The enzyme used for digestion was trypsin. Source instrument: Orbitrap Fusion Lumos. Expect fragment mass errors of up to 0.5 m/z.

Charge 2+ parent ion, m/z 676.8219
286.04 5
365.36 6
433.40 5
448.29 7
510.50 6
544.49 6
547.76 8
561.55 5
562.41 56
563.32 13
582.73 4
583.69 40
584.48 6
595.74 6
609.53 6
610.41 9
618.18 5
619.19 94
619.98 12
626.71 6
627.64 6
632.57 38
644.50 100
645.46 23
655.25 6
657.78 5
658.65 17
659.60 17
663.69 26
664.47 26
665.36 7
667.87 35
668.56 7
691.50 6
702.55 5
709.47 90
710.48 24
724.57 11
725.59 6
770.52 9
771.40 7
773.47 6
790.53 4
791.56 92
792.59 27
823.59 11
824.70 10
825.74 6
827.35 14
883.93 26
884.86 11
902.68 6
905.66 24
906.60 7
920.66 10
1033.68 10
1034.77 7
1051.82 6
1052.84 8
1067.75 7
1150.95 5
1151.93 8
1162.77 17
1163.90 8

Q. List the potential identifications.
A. DVAFEFPVQETA
How sure: confident

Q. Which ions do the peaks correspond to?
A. 448.29 -> y4; 644.50 -> y6; 791.56 -> y7; 920.66 -> y8; 1067.75 -> y9; 433.40 -> b4; 562.41 -> b5; 709.47 -> b6; 905.66 -> b8; 1033.68 -> b9; 1162.77 -> b10; 773.47 -> y7-H2O; 902.68 -> y8-H2O; 544.49 -> b5-H2O; 691.50 -> b6-H2O; 667.87 -> p-H2O(2+); 563.32 -> b5 isotope; 645.46 -> y6 isotope; 710.48 -> b6 isotope; 792.59 -> y7 isotope; 906.60 -> b8 isotope; 1034.77 -> b9 isotope; 1163.90 -> b10 isotope

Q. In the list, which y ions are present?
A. y4, y6, y7, y8 and y9.

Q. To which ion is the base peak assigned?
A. The peak at m/z 644.50 comes from y6, that is, the last 6 residues (PVQETA), charge 1+.

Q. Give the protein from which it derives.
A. 40S ribosomal protein S7 (SELMODRAFT_148446, D8RMQ2), residues 180 to 191.

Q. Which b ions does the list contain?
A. b4, b5, b6, b8, b9 and b10.